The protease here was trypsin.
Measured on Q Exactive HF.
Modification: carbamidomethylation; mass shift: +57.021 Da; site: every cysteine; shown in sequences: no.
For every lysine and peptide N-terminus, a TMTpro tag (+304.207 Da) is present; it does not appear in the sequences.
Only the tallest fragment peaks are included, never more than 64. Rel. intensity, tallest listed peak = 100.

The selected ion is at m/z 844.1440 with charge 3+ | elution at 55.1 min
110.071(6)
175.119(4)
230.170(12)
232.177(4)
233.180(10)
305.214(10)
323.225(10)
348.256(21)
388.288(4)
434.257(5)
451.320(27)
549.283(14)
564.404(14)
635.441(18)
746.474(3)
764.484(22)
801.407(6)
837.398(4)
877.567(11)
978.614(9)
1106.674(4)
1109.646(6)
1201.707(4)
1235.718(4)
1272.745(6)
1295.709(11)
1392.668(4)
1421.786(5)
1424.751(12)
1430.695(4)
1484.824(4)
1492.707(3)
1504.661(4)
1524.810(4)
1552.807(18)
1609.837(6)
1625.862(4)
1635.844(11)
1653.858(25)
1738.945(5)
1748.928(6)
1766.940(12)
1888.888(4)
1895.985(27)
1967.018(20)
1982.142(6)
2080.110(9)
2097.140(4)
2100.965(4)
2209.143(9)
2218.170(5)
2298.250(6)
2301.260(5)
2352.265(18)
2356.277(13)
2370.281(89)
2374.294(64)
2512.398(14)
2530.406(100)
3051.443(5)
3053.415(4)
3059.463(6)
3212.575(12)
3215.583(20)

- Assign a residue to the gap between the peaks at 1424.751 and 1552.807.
  The interval measures 128.056 and matches glutamine (Q), residue mass 128.059.

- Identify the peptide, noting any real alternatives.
  EDQKGEEQTIEALK [0.99]

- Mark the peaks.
  cleaved tag = 305.214, b1 = 434.257, y1 = 451.320, b2 = 549.283, y2 = 564.404, y3 = 635.441, y4-H2O = 746.474, y4 = 764.484, y5 = 877.567, y6 = 978.614, y7 = 1106.674, b4 = 1109.646, y8 = 1235.718, b6 = 1295.709, y10 = 1421.786, b7 = 1424.751, a8 = 1524.810, b8 = 1552.807, a9 = 1625.862, b9-H2O = 1635.844, b9 = 1653.858, a10 = 1738.945, b10-H2O = 1748.928, b10 = 1766.940, b11 = 1895.985, b12 = 1967.018, y12 = 1982.142, b13 = 2080.110, parent = 2530.406

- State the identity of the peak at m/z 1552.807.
  m/z 1552.807 = b8; the first 8 residues (EDQKGEEQ), charge 1+.